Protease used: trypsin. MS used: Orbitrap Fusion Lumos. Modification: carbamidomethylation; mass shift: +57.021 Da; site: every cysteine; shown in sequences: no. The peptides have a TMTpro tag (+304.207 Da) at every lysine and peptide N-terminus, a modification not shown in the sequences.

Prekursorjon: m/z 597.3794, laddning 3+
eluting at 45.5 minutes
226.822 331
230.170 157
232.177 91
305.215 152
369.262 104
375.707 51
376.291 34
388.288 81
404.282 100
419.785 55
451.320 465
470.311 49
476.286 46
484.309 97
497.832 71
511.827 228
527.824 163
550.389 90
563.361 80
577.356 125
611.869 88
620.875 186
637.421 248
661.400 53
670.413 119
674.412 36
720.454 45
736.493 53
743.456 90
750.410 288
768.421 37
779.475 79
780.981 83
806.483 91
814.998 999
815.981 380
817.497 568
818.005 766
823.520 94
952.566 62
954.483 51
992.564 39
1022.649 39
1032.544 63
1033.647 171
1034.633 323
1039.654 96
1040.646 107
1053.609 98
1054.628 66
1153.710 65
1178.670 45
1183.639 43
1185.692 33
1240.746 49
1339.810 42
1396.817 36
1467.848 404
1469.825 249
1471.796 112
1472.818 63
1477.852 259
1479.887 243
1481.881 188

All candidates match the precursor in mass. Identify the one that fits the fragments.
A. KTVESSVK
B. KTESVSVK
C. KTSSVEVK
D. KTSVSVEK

Best fit: B
b and y ion matches: 13 for A, 18 for B, 10 for C and 7 for D.

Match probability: 0.99
Assigned peaks:
  451.320 y(1) +K
  550.389 y(2) +V
  637.421 y(3) +S
  736.493 y(4) +V
  823.520 y(5) +S
  952.566 y(6) +E
  1053.609 y(7) +T
  369.262 b(1)++ +K
  419.785 b(2)++ +T
  484.309 b(3)++ +E
  1054.628 b(4) +S
  527.824 b(4)++
  1153.710 b(5) +V
  577.356 b(5)++
  1240.746 b(6) +S
  620.875 b(6)++
  1339.810 b(7) +V
  670.413 b(7)++
  611.869 b(6)-H2O++
  661.400 b(7)-H2O++
  305.215 whole tag